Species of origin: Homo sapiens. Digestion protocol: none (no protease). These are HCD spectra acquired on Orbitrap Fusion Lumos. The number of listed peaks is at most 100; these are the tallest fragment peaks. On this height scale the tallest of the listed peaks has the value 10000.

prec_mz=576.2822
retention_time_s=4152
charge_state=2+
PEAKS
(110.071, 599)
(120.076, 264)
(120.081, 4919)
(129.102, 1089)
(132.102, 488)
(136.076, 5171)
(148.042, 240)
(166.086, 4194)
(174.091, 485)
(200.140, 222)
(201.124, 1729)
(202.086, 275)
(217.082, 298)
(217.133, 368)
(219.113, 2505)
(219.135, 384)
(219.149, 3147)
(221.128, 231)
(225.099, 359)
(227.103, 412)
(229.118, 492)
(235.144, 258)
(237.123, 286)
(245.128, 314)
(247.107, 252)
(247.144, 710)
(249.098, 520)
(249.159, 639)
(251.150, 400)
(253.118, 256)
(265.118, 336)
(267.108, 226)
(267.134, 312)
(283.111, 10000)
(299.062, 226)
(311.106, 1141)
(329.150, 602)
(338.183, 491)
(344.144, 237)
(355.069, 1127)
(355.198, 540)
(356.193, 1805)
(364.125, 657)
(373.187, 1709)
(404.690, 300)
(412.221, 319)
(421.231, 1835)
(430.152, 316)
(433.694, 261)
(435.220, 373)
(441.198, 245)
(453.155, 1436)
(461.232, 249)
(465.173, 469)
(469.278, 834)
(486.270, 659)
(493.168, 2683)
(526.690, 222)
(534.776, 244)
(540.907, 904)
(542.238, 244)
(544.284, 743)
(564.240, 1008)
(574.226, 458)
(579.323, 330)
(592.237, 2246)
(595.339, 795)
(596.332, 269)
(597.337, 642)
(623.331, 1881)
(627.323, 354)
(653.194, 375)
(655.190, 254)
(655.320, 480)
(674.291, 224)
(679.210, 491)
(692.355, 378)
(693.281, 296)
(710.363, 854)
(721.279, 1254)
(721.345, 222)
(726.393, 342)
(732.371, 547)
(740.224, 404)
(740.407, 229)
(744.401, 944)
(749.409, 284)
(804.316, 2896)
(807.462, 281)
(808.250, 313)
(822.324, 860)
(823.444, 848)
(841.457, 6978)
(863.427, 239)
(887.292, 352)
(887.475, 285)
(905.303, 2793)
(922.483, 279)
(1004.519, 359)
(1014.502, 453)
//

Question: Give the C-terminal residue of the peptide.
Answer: It is leucine or isoleucine (L/I).

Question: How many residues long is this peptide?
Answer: Residues: 9.

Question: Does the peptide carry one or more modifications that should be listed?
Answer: Yes, it has oxidation on M1.

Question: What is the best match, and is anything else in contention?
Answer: M(ox)YPFQIHSI
Estimated confidence: 99%

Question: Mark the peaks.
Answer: y1 at 132.102, y2 at 219.135, y3 at 356.193, y4 at 469.278, y4++ at 235.144, y5 at 597.337, y6 at 744.401, y7 at 841.457, y7++ at 421.231, y8 at 1004.519, b2 at 311.106, y2-H2O at 201.124, y3-H2O at 338.183, y5-H2O at 579.323, y6-H2O at 726.393, y7-H2O at 823.444, y7-H2O++ at 412.221, b2-CH4SO at 247.107, b6-CH4SO at 732.371, a2 at 283.111, precursor-CH4SO++ at 544.284, int. PF-CO at 217.133, int. HS at 225.099, int. PF at 245.128, int. IH at 251.150, int. PFQ at 373.187, int. PFQI at 486.270, int. PFQIH at 623.331, int. PFQIHS at 710.363, immonium H at 110.071, immonium F at 120.081, immonium Y at 136.076